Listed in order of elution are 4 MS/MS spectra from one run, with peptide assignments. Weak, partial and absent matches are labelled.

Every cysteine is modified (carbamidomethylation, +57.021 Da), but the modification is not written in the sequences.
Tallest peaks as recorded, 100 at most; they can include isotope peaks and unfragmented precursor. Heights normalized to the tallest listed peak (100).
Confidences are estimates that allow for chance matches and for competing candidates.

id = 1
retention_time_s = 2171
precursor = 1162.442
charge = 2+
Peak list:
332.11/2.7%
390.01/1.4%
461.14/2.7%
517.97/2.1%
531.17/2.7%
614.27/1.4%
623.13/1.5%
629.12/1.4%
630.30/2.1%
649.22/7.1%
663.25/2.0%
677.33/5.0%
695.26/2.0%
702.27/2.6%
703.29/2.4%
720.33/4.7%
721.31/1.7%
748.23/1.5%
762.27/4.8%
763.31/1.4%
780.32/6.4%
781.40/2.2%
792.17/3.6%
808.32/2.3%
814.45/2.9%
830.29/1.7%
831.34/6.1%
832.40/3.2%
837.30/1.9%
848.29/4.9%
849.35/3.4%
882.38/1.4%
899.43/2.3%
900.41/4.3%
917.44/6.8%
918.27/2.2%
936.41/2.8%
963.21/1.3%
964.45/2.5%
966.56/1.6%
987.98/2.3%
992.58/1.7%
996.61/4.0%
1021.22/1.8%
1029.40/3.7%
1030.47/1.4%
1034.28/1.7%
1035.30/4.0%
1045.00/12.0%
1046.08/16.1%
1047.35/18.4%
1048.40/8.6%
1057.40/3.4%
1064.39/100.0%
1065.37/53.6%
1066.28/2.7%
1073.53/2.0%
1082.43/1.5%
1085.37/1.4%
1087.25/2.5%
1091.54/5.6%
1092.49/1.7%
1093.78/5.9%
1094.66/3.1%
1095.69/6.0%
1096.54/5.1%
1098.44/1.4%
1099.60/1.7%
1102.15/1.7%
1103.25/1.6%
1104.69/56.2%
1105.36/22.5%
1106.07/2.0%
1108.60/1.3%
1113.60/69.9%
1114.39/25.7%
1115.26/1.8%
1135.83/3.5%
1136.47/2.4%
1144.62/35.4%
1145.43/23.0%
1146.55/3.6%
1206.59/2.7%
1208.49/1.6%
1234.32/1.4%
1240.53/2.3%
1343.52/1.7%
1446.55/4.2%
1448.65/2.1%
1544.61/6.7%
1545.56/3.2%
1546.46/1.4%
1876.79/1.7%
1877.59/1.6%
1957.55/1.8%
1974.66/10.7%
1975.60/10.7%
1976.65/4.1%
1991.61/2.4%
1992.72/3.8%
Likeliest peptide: HPDGEEDGNS(+79.97)DQSQASEATGGR (0.98)
Peaks accounted for: 1113.60 -> prec-H3PO4²⁺ | 1047.35 -> b20²⁺ | 1045.00 -> y21-H3PO4²⁺ | 1975.60 -> y19 iso1 | 1974.66 -> y19 | 1544.61 -> y15 | 780.32 -> b7 | 1091.54 -> y11 | 677.33 -> y7 | 762.27 -> b7-H2O | 1446.55 -> y15-H3PO4 | 996.61 -> y20-H3PO4²⁺ | 1545.56 -> y15 iso1 | 1206.59 -> y12 | 332.11 -> b3-H2O | 461.14 -> y5 | 987.98 -> y19²⁺ | 1073.53 -> y11-H2O | 837.30 -> b8 | 1092.49 -> y11 iso1 | 1876.79 -> y19-H3PO4 | 1877.59 -> y19-H3PO4 iso1 | 763.31 -> b7-H2O iso1

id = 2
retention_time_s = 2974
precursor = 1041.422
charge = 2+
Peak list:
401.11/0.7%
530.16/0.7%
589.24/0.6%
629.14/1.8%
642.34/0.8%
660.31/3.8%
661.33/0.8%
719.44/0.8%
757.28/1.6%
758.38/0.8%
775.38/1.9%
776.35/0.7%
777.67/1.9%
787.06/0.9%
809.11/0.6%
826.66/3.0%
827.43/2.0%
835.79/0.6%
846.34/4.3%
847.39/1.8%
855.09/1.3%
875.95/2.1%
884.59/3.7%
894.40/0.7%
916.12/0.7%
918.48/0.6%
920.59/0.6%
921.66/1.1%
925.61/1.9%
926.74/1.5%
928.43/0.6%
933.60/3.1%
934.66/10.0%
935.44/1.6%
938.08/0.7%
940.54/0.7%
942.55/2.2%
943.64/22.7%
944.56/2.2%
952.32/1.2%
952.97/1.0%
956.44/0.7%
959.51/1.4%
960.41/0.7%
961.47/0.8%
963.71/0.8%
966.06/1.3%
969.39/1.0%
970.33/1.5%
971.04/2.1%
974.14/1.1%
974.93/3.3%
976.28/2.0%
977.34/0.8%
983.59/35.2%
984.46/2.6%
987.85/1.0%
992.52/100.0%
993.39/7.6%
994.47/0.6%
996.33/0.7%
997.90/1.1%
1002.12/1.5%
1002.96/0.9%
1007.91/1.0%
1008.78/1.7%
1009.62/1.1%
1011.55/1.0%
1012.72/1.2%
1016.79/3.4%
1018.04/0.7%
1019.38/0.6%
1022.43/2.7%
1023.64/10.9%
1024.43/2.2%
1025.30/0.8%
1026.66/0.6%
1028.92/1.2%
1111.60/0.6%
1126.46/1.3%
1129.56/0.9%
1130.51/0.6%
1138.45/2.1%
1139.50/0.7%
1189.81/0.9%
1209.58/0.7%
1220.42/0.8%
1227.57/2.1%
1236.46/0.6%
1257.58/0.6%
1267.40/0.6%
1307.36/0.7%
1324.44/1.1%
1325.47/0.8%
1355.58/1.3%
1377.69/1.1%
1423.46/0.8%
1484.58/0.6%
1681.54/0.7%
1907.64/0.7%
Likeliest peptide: TDDVS(+79.97)EKTS(+79.97)LADQEEVR (0.85); alternatively TDDVS(+79.97)EKT(+79.97)SLADQEEVR (0.10)
Localization is not certain.
Peaks accounted for under the best match: 992.52 -> prec-H3PO4²⁺ | 846.34 -> y7 | 660.31 -> y5 | 884.59 -> y15-H3PO4²⁺ | 933.60 -> y15²⁺ | 1227.57 -> y10 | 1138.45 -> b10-H3PO4 | 875.95 -> y14²⁺ | 847.39 -> y7 iso1 | 757.28 -> b7-H3PO4 | 1129.56 -> y10-H3PO4 | 661.33 -> y5 iso1 | 758.38 -> b7-H3PO4 iso1 | 1139.50 -> b10-H3PO4 iso1 | 1130.51 -> y10-H3PO4 iso1

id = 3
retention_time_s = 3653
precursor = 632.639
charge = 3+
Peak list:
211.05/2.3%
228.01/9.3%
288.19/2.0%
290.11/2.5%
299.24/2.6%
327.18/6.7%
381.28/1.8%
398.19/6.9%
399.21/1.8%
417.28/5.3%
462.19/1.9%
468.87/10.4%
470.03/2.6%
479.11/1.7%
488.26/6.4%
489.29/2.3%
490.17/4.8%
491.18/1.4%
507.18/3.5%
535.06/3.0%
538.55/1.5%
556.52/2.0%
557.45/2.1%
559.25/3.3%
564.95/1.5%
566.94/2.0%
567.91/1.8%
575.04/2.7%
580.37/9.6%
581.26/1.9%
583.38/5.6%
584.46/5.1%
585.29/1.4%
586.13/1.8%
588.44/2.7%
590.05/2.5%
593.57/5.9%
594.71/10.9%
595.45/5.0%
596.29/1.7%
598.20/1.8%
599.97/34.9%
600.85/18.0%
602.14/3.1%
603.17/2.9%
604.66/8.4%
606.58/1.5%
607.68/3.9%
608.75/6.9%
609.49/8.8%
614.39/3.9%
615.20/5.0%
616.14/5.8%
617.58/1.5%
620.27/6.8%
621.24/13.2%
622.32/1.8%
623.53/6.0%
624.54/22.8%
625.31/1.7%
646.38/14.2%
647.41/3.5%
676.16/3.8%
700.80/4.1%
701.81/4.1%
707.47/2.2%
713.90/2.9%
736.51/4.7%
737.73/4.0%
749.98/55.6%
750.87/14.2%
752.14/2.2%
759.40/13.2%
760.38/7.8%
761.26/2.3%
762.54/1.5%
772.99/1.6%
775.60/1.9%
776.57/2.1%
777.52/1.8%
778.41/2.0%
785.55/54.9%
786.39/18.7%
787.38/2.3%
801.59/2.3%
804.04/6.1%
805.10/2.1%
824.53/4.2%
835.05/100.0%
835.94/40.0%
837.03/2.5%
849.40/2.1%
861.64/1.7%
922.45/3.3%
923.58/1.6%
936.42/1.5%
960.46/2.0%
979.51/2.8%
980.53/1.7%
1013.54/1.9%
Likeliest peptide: VQVAPLQGS(+79.97)PPLSHDDR (0.98)
Peaks accounted for: 835.05 -> y15²⁺ | 749.98 -> y13²⁺ | 785.55 -> y14²⁺ | 599.97 -> prec-H3PO4³⁺ | 468.87 -> y8²⁺ | 580.37 -> a6 or y10²⁺ | 228.01 -> b2 | 398.19 -> b4 | 327.18 -> b3 | 299.24 -> a3 | 290.11 -> y2 | 399.21 -> b4 iso1

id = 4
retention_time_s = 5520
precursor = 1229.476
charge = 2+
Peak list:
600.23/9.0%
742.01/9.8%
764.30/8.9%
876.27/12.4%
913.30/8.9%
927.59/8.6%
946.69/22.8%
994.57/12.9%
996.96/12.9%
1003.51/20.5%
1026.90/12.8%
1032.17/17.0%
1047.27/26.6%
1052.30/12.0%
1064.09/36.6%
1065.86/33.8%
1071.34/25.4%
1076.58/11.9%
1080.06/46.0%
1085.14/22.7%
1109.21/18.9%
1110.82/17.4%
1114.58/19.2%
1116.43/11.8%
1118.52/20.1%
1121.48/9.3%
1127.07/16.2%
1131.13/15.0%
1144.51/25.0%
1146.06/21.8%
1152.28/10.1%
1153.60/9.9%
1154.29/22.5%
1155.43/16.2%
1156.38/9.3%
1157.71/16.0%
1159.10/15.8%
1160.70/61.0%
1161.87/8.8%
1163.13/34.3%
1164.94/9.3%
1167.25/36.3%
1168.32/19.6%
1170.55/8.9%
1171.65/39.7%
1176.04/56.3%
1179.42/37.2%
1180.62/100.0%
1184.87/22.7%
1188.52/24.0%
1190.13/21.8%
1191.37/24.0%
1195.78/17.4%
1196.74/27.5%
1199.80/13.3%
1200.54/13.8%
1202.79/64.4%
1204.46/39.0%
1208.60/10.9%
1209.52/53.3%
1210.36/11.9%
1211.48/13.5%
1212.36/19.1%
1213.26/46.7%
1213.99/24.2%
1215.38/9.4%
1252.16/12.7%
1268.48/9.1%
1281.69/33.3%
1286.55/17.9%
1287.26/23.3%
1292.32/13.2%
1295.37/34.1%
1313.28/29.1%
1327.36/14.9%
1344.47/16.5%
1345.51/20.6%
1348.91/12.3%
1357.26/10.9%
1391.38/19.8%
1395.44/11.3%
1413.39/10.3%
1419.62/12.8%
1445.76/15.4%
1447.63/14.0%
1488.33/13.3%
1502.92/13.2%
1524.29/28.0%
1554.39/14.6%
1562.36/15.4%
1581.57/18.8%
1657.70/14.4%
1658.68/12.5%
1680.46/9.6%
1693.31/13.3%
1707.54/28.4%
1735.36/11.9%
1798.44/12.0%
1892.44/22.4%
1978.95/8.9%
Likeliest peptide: EETEGNESS(+79.97)EATS(+79.97)PVNAIYSLA (0.35); alternatively EETEGNES(+79.97)SEATS(+79.97)PVNAIYSLA (0.30); alternatively EET(+79.97)EGNESSEATS(+79.97)PVNAIYSLA (0.15); alternatively EETEGNESSEAT(+79.97)S(+79.97)PVNAIYSLA (0.05)
Localization is not certain.
Peaks accounted for under the best match: 1180.62 -> prec-H3PO4²⁺ | 1707.54 -> b15 | 1188.52 -> y12-H3PO4 | 1154.29 -> b10-H2O | 1114.58 -> y10 | 1286.55 -> y12 | 1344.47 -> b12 | 1327.36 -> b12-NH3 | 876.27 -> b8 | 1413.39 -> b13-H3PO4 | 1215.38 -> y11 or a11

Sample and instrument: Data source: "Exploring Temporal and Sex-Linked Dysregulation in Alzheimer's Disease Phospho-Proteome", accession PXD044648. Derived from Mus musculus. The sample: material: hippocampus; time: 9 months of age; extract: TiO2-enriched phosphopeptides. Digested with trypsin. Fragmentation: CID; instrument: LTQ Orbitrap Elite. Fragment tolerance: 0.5 m/z.